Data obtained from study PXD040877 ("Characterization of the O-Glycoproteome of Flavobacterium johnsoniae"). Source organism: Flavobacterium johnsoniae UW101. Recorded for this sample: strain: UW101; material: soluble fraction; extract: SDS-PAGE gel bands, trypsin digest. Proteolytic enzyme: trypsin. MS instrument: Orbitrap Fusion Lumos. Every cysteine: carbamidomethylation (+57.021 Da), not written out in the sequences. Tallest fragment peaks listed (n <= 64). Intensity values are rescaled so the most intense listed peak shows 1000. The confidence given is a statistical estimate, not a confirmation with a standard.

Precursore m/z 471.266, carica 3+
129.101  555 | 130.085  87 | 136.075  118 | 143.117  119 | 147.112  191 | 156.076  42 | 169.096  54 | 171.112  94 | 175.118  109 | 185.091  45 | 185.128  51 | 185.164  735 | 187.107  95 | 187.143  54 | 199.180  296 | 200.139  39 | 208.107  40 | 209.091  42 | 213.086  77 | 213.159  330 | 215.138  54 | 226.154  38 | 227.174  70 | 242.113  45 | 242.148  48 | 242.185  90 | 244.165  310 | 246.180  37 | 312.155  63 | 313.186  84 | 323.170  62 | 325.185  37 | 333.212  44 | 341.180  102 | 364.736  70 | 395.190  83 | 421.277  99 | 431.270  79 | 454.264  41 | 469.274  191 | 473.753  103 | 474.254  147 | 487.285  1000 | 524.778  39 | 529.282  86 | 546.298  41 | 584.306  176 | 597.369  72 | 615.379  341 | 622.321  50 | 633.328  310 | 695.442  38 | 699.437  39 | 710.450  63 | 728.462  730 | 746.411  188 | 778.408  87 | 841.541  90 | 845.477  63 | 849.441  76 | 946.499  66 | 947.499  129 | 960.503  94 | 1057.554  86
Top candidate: IIQPDVISDQKR
Estimated confidence: very strong, 99%
Modifications: none; Chemical formula: C61H106N18O20; Calculated monoisotopic mass: 1410.7831 Da; Bond coverage: 9 of 11; Source protein: Peptide chain release factor 1 (prfA, A5FHI8); Position in protein: 19-30; Precursor neutral mass: 1410.776 Da
Fragment matches: 175.12 [y1], 199.18 [a2], 227.17 [b2], 431.27 [y3], 529.28 [y9++], 546.30 [y4], 584.31 [y10-H2O++], 633.33 [y5], 746.41 [y6], 845.48 [y7], 960.50 [y8], 1057.55 [y9]